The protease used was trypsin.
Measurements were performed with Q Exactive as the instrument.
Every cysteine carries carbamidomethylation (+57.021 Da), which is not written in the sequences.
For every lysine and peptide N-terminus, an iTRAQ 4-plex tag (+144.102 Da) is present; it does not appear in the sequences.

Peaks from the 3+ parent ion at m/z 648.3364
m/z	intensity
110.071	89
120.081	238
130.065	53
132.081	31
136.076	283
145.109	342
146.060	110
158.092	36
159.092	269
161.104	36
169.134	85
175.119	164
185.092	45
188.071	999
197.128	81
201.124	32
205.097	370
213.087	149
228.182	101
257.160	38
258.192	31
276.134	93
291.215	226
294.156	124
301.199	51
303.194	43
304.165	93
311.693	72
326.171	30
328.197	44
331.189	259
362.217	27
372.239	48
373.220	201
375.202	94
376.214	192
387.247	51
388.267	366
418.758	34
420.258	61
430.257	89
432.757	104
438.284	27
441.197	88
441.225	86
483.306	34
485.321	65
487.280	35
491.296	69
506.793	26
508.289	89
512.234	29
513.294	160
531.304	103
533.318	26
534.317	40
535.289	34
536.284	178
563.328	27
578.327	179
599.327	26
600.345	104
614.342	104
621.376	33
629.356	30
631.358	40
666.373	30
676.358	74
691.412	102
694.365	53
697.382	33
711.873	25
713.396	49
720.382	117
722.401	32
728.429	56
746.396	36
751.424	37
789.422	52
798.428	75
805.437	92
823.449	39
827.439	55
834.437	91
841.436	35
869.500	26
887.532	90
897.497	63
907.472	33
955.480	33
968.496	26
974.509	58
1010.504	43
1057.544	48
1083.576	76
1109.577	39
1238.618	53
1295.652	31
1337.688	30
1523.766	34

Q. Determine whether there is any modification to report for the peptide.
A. No, there is none to report.

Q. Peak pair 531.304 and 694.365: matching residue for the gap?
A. The difference is 163.061, which corresponds to tyrosine (Y), residue mass 163.063.

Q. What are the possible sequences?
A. WVTYFNKPDIDAW
Confidence: confident, 99%

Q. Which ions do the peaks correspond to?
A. {"y1": 205.097, "whole tag": 145.109, "imm(Y)": 136.076, "imm(W)": 159.092, "b1": 331.189, "imm(F)": 120.081, "b3-H2O": 513.294, "b9++": 720.382, "b7++": 614.342, "b3": 531.304, "y2": 276.134, "b11++": 834.437, "b2": 430.257, "int. PDID": 441.197, "b4-H2O": 676.358, "b4": 694.365, "a1": 303.194, "int. FNK": 534.317, "b5": 841.436, "b6": 955.480, "int. YFNK": 697.382, "a4": 666.373, "int. PDI": 326.171, "int. PDIDA": 512.234, "int. NKPD": 599.327, "b9-NH3++": 711.873}

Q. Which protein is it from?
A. Cytochrome c oxidase subunit 5A, mitochondrial (Cox5a, P12787), residues 52 to 64.

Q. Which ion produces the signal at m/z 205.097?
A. The signal at m/z 205.097 is annotated y1: the last residue (W), charge 1+.

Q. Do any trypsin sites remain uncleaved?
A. Zero.

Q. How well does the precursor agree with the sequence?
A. Against the calculated m/z of 648.3362, the error is +0.3 ppm.